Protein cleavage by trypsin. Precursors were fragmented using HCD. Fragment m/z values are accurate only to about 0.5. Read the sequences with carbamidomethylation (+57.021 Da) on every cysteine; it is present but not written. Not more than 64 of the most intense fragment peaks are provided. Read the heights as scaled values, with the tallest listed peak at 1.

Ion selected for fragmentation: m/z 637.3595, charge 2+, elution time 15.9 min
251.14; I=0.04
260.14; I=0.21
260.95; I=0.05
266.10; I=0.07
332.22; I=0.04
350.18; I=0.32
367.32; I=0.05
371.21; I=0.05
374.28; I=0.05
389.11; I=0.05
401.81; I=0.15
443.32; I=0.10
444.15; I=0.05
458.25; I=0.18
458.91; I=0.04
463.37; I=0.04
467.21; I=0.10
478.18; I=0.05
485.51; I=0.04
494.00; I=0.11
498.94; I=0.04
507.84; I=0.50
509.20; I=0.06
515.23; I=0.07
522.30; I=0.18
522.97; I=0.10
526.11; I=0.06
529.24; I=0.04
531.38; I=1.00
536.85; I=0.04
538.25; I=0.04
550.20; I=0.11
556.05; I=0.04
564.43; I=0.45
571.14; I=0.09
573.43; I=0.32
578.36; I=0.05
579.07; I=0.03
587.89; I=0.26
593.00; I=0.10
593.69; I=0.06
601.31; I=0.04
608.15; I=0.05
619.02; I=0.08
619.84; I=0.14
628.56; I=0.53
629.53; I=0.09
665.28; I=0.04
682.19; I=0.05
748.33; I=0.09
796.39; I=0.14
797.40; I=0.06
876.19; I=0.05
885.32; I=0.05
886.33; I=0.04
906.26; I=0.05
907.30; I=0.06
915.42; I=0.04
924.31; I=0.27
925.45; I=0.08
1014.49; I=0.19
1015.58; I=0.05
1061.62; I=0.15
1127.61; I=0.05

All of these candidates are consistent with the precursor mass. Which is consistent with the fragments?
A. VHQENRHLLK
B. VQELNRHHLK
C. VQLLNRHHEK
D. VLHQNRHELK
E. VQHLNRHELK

VLHQNRHELK, listed as D. b and y ions with a match: 8 for A, 7 for B, 5 for C, 19 for D and 15 for E.

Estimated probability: 0.99
Fragment assignments: y2 (260.14); b3-H2O (332.22); b3 (350.18); y3-H2O (371.21); y3 (389.11); b7(2+) (443.32); b4 (478.18); b8(2+) (507.84); y4-NH3 (509.20); y8-H2O(2+) (522.30); y4 (526.11); y8(2+) (531.38); b9(2+) (564.43); y9(2+) (587.89); precursor-H2O(2+) (628.56); y5-NH3 (665.28); b6 (748.33); y6 (796.39); y6 isotope (797.40); b7 (885.32); b7 isotope (886.33); y7 (924.31); y7 isotope (925.45); b8 (1014.49); b8 isotope (1015.58); y8 (1061.62); b9 (1127.61)